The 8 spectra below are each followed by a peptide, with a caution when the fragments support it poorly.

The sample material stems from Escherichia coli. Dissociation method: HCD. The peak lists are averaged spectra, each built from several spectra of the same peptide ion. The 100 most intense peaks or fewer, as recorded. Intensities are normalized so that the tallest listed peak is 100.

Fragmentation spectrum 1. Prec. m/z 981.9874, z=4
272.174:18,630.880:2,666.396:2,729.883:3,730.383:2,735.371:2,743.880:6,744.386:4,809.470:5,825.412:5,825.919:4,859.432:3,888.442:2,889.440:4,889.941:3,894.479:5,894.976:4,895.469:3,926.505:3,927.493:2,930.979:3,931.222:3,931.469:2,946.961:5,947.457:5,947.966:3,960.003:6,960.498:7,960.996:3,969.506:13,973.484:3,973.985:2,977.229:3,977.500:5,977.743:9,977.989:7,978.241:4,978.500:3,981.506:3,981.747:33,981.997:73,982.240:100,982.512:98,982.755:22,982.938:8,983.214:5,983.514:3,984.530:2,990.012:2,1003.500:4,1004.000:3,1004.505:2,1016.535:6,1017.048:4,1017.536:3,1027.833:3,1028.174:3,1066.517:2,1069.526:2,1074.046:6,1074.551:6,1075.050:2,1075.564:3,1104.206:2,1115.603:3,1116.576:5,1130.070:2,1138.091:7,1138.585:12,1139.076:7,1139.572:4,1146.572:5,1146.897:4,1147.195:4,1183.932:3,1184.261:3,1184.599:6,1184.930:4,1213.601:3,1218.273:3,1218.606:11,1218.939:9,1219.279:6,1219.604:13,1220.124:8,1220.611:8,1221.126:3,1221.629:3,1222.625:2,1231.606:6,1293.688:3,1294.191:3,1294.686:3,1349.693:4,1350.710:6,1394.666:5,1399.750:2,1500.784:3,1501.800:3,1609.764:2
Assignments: [(982.240, "precursor++++ 13C"), (981.997, "precursor++++"), (272.174, "y2"), (1219.604, "b30+++ 13C3"), (1138.585, "y18++"), (1218.606, "b30+++"), (1218.939, "b30+++ 13C"), (977.743, "precursor-NH3++++"), (1220.124, "y19++"), (1220.611, "y19++ 13C"), (960.498, "y15++ 13C"), (1139.076, "y18++ 13C"), (977.989, "precursor-NH3++++ 13C"), (1074.551, "y17++ 13C"), (1219.279, "b30+++ 13C2"), (1350.710, "b12 13C"), (1016.535, "y16++"), (1074.046, "y17++"), (960.003, "y15++"), (743.880, "b13++"), (977.500, "precursor-H2O++++"), (825.412, "b14++"), (894.479, "y14++"), (1146.572, "y27+++"), (894.976, "y14++ 13C"), (1017.048, "y16++ 13C"), (825.919, "b14++ 13C"), (1349.693, "b12"), (744.386, "b13++ 13C"), (1146.897, "y27+++ 13C"), (978.241, "precursor-NH3++++ 13C2"), (1139.572, "y18++ 13C2"), (1115.603, "b10"), (960.996, "y15++ 13C2"), (895.469, "y14++ 13C2"), (1075.564, "y17++ 13C3"), (859.432, "y20+++"), (1017.536, "y16++ 13C2"), (978.500, "precursor-NH3++++ 13C3"), (1028.174, "y24+++ 13C"), (1027.833, "y24+++"), (1221.126, "y19++ 13C2"), (931.222, "y30++++ 13C"), (1221.629, "y19++ 13C3"), (930.979, "y30++++"), (931.469, "y30++++ 13C2"), (1130.070, "y18-NH3++"), (888.442, "y21+++"), (735.371, "b13-NH3++"), (1069.526, "b18++"), (1075.050, "y17++ 13C2")]
Best hit: GFGLLQLDRDFSHYQ[Deamidated]DIMGWYNKRPSLWVEPR, toss-up / GFGLLQLDRDFSHYQDIMGWYN[Deamidated]KRPSLWVEPR, long shot
The site of the modification is ambiguous.

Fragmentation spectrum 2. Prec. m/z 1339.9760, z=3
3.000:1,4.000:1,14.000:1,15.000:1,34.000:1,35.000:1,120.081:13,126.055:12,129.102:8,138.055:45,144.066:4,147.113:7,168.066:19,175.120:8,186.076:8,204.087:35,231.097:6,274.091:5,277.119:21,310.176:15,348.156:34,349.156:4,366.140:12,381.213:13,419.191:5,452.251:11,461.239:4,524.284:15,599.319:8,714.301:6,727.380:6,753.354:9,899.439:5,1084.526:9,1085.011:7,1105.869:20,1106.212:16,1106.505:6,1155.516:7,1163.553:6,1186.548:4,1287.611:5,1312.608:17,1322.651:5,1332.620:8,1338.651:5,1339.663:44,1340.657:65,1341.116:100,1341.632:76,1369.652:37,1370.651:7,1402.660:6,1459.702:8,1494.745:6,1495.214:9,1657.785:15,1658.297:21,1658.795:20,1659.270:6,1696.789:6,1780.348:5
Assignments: [(348.156, "b3"), (1658.297, "y30++ 13C"), (277.119, "b2"), (1658.795, "y30++ 13C2"), (1657.785, "y30++"), (524.284, "y4"), (120.081, "imm F"), (753.354, "y6"), (1084.526, "y20++"), (1332.620, "y11-H2O"), (175.120, "y1"), (1085.011, "y20++ 13C"), (1402.660, "y25++"), (1659.270, "y30++ 13C3"), (1287.611, "y23++"), (349.156, "b3 13C"), (461.239, "b4")]
Best hit: FEALAGDPTQALETYKDAMVASGVTTTRPQDNDTFTR, very likely

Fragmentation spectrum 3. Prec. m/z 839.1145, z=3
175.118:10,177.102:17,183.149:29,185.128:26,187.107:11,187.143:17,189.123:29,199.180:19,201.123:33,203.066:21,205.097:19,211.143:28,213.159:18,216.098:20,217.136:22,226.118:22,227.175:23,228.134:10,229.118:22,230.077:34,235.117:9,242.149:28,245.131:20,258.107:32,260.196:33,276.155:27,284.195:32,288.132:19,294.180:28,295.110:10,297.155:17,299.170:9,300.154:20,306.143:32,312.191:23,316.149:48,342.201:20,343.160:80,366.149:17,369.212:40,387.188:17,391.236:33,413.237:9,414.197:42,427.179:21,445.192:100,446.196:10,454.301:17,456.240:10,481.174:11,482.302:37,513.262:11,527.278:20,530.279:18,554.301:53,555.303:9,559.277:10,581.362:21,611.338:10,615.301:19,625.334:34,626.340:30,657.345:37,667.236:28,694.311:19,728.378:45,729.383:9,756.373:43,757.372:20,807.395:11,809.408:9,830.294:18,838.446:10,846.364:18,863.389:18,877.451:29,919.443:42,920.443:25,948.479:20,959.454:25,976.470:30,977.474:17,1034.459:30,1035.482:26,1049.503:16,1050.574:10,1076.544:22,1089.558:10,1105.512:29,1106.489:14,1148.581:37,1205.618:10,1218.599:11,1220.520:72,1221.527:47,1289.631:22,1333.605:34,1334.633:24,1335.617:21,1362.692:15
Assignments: [(306.143, "b3"), (976.470, "b9"), (189.123, "y2"), (276.155, "y3"), (1289.631, "b12"), (948.479, "a9"), (288.132, "b3-H2O"), (205.097, "b2"), (846.364, "b8-NH3"), (863.389, "b8"), (177.102, "a2"), (977.474, "b9 13C"), (1218.599, "b11"), (1089.558, "b10")]
Best hit: GFTLNSNEILEALQEPLTGIVSAV, very likely

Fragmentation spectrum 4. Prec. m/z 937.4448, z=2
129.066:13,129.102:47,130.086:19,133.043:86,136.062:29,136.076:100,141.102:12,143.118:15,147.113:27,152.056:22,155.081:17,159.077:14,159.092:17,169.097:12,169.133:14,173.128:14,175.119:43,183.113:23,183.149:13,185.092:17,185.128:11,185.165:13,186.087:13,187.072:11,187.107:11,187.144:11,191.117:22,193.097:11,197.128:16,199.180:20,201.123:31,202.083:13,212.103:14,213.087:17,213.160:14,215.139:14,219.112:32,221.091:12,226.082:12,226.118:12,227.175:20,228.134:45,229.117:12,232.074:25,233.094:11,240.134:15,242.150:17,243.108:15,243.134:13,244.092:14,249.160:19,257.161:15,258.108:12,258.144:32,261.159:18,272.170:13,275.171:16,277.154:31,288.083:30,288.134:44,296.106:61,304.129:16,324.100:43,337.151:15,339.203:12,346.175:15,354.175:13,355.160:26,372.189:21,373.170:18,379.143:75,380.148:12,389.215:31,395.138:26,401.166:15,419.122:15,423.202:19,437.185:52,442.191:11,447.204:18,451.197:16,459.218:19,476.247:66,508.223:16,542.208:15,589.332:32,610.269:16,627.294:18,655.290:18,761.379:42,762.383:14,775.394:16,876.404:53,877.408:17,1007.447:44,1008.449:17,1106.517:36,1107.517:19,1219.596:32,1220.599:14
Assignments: [(136.076, "imm Y"), (133.043, "imm C(cam)"), (379.143, "b3"), (476.247, "y4"), (876.404, "y8"), (437.185, "internal-C[Carbamidomethyl]YL"), (129.102, "y1-H2O"), (1007.447, "y9"), (761.379, "y7"), (1106.517, "y10"), (219.112, "b2"), (258.144, "y2-NH3"), (589.332, "y5"), (1219.596, "y11"), (389.215, "y3"), (288.083, "internal-N[Deamidated]GD"), (147.113, "y1"), (395.138, "internal-AC[Carbamidomethyl]Y"), (191.117, "a2"), (372.189, "y3-NH3"), (1107.517, "y10 13C"), (459.218, "y4-NH3"), (130.086, "y1-NH3"), (373.170, "internal-GDIS"), (655.290, "b5"), (627.294, "a5"), (1008.449, "y9 13C"), (877.408, "y8 13C"), (508.223, "internal-AC[Carbamidomethyl]YL"), (275.171, "y2"), (419.122, "internal-MN[Deamidated]GD"), (401.166, "internal-N[Deamidated]GDI"), (542.208, "b4"), (257.161, "y2-H2O"), (1220.599, "y11 13C"), (762.383, "y7 13C"), (380.148, "b3 13C")]
Best hit: FAC[Carbamidomethyl]YLIVMN[Deamidated]GDISNQK, near certain

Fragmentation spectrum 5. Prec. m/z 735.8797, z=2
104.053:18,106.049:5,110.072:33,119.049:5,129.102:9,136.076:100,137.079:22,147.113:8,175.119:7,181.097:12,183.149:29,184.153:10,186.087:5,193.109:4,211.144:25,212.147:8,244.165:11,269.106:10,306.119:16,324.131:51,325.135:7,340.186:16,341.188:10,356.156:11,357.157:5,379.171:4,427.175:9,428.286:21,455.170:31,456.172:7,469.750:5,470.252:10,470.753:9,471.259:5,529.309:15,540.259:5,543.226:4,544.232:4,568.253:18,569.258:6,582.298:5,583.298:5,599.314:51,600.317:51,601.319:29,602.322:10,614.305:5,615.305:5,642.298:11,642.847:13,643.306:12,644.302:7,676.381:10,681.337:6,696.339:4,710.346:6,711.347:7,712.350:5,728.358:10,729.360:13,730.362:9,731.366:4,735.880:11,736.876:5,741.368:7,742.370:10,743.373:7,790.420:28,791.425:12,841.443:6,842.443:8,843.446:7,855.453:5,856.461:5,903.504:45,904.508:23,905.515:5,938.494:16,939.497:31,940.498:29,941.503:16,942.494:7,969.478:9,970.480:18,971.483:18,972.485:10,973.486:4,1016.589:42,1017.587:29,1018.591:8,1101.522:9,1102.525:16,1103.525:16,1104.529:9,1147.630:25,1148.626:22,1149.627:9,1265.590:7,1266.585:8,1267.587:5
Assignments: [(324.131, "b3"), (903.504, "y8"), (1016.589, "y9"), (110.072, "imm H"), (455.170, "b4"), (1017.587, "y9 13C"), (790.420, "y7"), (1147.630, "y10"), (904.508, "y8 13C"), (1148.626, "y10 13C"), (568.253, "b5"), (104.053, "imm M"), (306.119, "b3-H2O"), (529.309, "y5"), (642.847, "y11++"), (791.425, "y7 13C"), (735.880, "precursor++"), (676.381, "y6"), (427.175, "a4"), (1149.627, "y10 13C2"), (1018.591, "y9 13C2"), (325.135, "b3 13C"), (175.119, "y1"), (456.172, "b4 13C"), (681.337, "b6"), (569.258, "b5 13C"), (540.259, "a5"), (905.515, "y8 13C2")]
Best hit: GEHMIINFPIGSR, near certain

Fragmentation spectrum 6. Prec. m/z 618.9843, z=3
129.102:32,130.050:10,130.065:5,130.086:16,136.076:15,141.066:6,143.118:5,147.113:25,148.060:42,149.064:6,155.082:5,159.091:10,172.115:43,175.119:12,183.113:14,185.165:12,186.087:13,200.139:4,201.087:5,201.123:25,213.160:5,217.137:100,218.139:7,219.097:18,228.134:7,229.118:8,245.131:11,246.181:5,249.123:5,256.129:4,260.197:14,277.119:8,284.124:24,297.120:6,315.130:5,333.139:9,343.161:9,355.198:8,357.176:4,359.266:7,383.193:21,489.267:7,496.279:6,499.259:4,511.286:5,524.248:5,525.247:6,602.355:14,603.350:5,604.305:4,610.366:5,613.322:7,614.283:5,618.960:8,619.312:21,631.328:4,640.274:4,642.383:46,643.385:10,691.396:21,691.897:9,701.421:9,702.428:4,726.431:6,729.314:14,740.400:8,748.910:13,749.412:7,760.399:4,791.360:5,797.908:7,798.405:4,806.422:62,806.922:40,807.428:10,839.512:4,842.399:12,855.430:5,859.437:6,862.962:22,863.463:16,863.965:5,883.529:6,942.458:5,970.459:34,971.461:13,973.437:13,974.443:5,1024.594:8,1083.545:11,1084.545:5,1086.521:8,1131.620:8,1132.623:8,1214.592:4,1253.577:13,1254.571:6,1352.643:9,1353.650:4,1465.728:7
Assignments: [(129.102, "y1-H2O"), (201.123, "a2"), (147.113, "y1"), (130.086, "y1-NH3"), (602.355, "y5"), (1253.577, "b10"), (245.131, "y4++"), (159.091, "imm W"), (701.421, "y6"), (1131.620, "y9"), (1132.623, "y9 13C"), (229.118, "b2"), (489.267, "y4"), (613.322, "precursor-NH3+++"), (1254.571, "b10 13C"), (246.181, "y2"), (603.350, "y5 13C"), (702.428, "y6 13C")]
Best hit: EVN[Deamidated]DHKPFWVIDQVK, near certain

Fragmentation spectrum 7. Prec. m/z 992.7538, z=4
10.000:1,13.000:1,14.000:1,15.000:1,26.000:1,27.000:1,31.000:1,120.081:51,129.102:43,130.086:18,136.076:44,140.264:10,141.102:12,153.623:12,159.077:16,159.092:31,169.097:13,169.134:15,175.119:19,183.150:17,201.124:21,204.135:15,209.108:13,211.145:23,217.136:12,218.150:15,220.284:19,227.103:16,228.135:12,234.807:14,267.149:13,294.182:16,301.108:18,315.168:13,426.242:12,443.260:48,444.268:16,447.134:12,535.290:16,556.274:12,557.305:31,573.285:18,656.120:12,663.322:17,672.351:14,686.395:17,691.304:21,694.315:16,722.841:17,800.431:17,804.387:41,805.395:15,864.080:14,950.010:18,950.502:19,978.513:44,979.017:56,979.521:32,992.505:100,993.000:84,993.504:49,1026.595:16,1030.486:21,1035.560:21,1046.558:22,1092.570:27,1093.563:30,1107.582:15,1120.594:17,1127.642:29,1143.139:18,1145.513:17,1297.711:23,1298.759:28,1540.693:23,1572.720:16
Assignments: [(979.017, "y19++ 13C"), (120.081, "imm F"), (443.260, "y4"), (978.513, "y19++"), (129.102, "y1-H2O"), (804.387, "b6"), (979.521, "y19++ 13C2"), (557.305, "y5"), (1127.642, "y10"), (1092.570, "y21++"), (1030.486, "b8"), (691.304, "b5"), (201.124, "y2-NH3"), (950.502, "y18++ 13C"), (950.010, "y18++"), (130.086, "y1-NH3"), (800.431, "y7"), (1572.720, "b13"), (1026.595, "y9"), (444.268, "y4 13C"), (218.150, "y2"), (805.395, "b6 13C"), (267.149, "a2")]
Best hit: FFMQHLPENLEGEIVDLGC[Carbamidomethyl]GN[Deamidated]GVIGLTLLDKNPQAK, very likely

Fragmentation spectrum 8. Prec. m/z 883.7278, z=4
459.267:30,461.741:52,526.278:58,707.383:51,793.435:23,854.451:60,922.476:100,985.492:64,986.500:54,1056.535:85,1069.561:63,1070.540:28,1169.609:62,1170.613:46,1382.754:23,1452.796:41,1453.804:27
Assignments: [(922.476, "b9"), (1056.535, "y9"), (985.492, "y8"), (1169.609, "y10"), (854.451, "y7"), (526.278, "b5"), (986.500, "y8 13C"), (461.741, "b9++"), (707.383, "y6"), (1170.613, "y10 13C"), (1452.796, "y13"), (459.267, "y4"), (1453.804, "y13 13C"), (793.435, "b8")]
Best hit: GHAFLPVAEFLGDPVMATLIAVLIAMFTFGLNR, very likely